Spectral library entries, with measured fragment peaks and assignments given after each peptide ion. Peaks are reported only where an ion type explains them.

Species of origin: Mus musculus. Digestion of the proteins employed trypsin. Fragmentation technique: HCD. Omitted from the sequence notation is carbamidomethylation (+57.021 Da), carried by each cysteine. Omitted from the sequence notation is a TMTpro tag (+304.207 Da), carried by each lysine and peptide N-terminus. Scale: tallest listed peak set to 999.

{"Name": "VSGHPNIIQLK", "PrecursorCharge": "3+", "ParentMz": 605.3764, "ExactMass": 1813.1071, "peakList": [[305.21, 475, "intact tag"], [325.19, 226, "int. PNI"], [343.20, 197, "b4^2+"], [404.28, 88, "b1"], [448.75, 804, "b6^2+"], [451.32, 885, "y1"], [505.29, 514, "b7^2+"], [548.34, 249, "b3"], [561.83, 274, "b8^2+"], [564.40, 388, "y2"], [565.36, 999, "y7^2+"], [599.70, 106, "p-17^3+"], [625.86, 139, "b9^2+"], [657.40, 219, "a4"], [674.45, 68, "y3-18"], [675.44, 132, "y3-17"], [685.40, 786, "b4"], [692.46, 552, "y3"], [805.55, 468, "y4"], [918.63, 113, "y5"], [1032.67, 210, "y6"]]}
ID confidence: 99%